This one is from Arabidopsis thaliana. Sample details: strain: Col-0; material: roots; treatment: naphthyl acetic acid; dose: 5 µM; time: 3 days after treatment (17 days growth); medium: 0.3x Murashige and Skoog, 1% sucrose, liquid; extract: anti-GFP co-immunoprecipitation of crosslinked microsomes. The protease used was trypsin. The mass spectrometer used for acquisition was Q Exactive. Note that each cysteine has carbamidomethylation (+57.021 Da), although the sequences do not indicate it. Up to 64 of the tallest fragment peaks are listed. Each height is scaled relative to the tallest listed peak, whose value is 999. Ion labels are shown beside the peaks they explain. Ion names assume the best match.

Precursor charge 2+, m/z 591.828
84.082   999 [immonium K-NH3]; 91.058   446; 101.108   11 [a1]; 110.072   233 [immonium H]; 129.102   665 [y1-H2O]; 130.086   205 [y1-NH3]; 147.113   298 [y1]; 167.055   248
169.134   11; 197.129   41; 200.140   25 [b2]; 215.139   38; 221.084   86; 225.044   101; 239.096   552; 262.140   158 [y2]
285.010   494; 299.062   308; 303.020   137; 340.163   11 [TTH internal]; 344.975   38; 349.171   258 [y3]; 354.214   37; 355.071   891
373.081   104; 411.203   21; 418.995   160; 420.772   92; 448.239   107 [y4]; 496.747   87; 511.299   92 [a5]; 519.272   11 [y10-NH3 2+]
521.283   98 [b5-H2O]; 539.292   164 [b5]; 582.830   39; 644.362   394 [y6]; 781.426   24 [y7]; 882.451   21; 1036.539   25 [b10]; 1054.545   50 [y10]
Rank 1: KATTHPVVSDK [99%]
PTMs: none
Elemental formula: C51H87N15O17
Share of listed intensity explained: 49%
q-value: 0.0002
Precursor neutral mass: 1181.641 Da